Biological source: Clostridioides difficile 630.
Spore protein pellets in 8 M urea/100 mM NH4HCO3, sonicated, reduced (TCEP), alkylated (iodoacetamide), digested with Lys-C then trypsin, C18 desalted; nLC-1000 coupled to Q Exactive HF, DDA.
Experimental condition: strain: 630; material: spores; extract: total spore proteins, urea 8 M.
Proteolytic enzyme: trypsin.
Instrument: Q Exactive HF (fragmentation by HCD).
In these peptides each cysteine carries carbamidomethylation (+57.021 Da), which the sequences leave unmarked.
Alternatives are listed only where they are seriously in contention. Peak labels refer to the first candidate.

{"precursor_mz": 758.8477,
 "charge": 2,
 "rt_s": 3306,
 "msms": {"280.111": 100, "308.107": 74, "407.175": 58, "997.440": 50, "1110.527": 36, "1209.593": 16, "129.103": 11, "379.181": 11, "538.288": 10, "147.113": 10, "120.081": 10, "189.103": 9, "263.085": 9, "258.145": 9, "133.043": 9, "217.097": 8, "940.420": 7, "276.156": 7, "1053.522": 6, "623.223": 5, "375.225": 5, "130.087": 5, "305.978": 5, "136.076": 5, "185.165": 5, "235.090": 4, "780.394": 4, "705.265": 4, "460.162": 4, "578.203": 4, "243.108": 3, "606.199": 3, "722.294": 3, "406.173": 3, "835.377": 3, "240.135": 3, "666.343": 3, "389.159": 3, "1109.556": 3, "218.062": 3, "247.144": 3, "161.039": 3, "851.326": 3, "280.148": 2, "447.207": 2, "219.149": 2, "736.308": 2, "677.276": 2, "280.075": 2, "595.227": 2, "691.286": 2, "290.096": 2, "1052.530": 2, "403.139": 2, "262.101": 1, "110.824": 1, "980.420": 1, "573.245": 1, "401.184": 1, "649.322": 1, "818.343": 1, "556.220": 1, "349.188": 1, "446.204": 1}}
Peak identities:
147.113,y1
276.156,y2
375.225,y3
538.288,y4
666.343,y5
780.394,y6
940.420,y7
997.440,y8
1110.527,y9
1209.593,y10
308.107,b2
407.175,b3
129.103,y1-H2O
130.087,y1-NH3
258.145,y2-H2O
649.322,y5-NH3
980.420,y8-NH3
290.096,b2-H2O
133.043,a1
280.111,a2
379.181,a3
219.149,internal-FV-CO
243.108,internal-NQ
247.144,internal-FV
403.139,internal-CNQ
406.173,internal-NQY
460.162,internal-GCNQ
120.081,immonium F
136.076,immonium Y
ID: CFVIGCNQYVEK, probability 99%
Modifications: only the fixed ones
Molecular formula: C66H101N17O20S2
Theoretical neutral mass: 1515.6850 Da
Intensity explained: 81%
Cleavages seen: 10 of 11
From protein: Nitrilase (Carbon-nitrogen hydrolase) (CD630_28420, Q183S8)
Protein positions: 217-228
Observed mass: 1515.681 Da
Order taken from the database: C1-F2